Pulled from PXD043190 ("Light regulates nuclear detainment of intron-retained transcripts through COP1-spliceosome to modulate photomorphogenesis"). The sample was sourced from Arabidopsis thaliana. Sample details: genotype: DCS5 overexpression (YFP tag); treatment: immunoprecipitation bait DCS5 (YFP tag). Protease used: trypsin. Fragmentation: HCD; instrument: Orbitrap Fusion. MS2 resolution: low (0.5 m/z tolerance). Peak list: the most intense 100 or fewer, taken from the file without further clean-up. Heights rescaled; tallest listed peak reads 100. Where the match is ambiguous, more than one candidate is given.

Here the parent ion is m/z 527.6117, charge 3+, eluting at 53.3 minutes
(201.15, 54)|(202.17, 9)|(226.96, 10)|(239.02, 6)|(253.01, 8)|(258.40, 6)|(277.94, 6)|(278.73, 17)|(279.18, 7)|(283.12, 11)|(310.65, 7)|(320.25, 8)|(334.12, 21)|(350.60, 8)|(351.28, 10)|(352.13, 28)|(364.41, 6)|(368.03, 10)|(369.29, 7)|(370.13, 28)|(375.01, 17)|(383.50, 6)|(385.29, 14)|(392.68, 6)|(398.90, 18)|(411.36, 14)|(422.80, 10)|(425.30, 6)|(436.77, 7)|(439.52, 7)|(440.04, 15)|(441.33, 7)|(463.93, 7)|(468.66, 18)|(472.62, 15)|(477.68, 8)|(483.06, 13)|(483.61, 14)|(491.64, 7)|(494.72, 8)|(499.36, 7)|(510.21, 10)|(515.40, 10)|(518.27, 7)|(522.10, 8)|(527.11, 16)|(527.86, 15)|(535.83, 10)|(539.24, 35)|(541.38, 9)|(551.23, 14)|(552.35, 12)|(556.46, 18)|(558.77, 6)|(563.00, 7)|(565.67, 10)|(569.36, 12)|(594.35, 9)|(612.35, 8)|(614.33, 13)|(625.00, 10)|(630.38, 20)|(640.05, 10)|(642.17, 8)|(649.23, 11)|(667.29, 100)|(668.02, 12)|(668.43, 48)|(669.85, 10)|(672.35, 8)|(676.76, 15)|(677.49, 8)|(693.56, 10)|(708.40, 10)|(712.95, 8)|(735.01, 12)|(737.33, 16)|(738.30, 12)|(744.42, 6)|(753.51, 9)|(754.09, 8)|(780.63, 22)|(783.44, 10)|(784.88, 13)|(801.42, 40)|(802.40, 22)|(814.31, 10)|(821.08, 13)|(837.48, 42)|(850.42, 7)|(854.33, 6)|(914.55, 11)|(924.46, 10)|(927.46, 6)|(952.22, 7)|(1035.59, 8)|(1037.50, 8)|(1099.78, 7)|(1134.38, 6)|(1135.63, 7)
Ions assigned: y3 +HTL = 370.13 | y5 +M(ox)L = 630.38 | y6 +N = 744.42 | y7 +G = 801.42 | y8 +L = 914.55 | y10 +GQ = 1099.78 | y12 2+ +RP = 676.76 | b3 +DLR = 385.29 | b5 +PG = 539.24 | b6 +Q = 667.29 | b7 +L = 780.63 | b8 +G = 837.48 | y5-H2O = 612.35 | a2 = 201.15 | y7 iso1 = 802.40
Peptide: DLRPGQLGNM(ox)LHTL
Estimated confidence: confident
Modified residues: oxidation on M10
Calculated mass: 1579.8141 Da
Intensity explained: 32%
Cleavages seen: 9 of 13
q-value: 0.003